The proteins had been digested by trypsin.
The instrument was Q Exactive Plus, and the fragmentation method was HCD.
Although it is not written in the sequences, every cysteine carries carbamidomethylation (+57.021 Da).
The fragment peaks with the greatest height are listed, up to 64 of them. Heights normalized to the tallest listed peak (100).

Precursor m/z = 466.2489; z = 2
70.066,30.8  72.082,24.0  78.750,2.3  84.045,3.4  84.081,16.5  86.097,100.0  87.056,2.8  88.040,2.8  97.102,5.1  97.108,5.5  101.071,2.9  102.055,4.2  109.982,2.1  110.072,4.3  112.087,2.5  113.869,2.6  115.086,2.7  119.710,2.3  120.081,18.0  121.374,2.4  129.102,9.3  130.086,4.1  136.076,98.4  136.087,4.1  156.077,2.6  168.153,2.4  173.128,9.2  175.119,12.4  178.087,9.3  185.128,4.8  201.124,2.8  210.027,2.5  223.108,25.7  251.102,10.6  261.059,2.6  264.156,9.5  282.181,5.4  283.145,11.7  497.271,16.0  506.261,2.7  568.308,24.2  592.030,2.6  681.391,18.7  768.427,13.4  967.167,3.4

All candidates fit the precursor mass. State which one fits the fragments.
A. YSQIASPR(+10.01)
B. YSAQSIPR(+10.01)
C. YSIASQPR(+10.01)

YSIASQPR(+10.01) (C). Tally of matched b and y ions: 5 for A, 5 for B and 7 for C.

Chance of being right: 99%
Matched peaks: 70.066 = imm. P, 84.045 = imm. Q-NH3, 86.097 = imm. L/I, 101.071 = imm. Q, 136.076 = imm. Y, 173.128 = int SI-CO, 185.128 = y1, 201.124 = int SI, 223.108 = a2, 251.102 = b2, 282.181 = y2, 497.271 = y4, 568.308 = y5, 681.391 = y6, 768.427 = y7